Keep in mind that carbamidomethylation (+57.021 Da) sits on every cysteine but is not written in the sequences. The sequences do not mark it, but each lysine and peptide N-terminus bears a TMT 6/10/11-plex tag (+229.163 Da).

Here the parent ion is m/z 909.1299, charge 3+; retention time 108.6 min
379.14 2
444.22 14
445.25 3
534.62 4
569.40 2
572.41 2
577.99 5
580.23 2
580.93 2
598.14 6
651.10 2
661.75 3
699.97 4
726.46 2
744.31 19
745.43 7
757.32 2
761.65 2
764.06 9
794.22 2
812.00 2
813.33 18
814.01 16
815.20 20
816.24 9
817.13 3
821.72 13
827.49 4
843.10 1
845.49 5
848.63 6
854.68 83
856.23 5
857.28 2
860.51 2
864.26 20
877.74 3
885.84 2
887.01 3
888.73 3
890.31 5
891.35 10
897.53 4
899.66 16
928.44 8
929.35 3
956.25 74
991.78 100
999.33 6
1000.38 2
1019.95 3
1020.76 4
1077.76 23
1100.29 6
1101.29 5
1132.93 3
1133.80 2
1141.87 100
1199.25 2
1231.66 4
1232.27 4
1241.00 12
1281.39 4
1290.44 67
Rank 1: FGGEHVPNSPFQVTALAGDQPTVQ [firm, 99%]
Formula: C119[13C]4H186N31[15N]O38
Precursor mass error: -1.2 ppm
Cleavages seen: 13 of 23
Protein: Filamin-A (Flna, Q8BTM8)
Position in protein: 1726-1749
Neutral mass: 2724.368 Da
Peptide ends: one end was not made by the enzyme
Fragment annotation: 444.22 [y4+], 744.31 [y7+ +GDQ], 815.20 [y8+ +A], 928.44 [y9+ +L], 999.33 [y10+ +A], 1100.29 [y11+ +T], 379.14 [b5++], 856.23 [b6+ +V], 764.06 [b12++], 813.33 [b13++ +V], 864.26 [b14++ +T], 899.66 [b15++ +A], 956.25 [b16++ +L], 991.78 [b17++ +A], 1019.95 [b18++ +G], 1077.76 [b19++ +D], 1141.87 [b20++ +Q], 1241.00 [b22++ +PT], 1290.44 [b23++ +V], 854.68 [b14-H2O++], 445.25 [y4+ M+1], 745.43 [y7+ M+1], 816.24 [y8+ M+1], 857.28 [b6+ M+1], 929.35 [y9+ M+1], 1000.38 [y10+ M+1], 1101.29 [y11+ M+1]

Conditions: Source species: Mus musculus. Experimental condition: material: jejunal tissue. Digestion was done with trypsin. Mass spectrometer Orbitrap Fusion Lumos, fragmentation CID. Fragment m/z values are accurate only to about 0.5.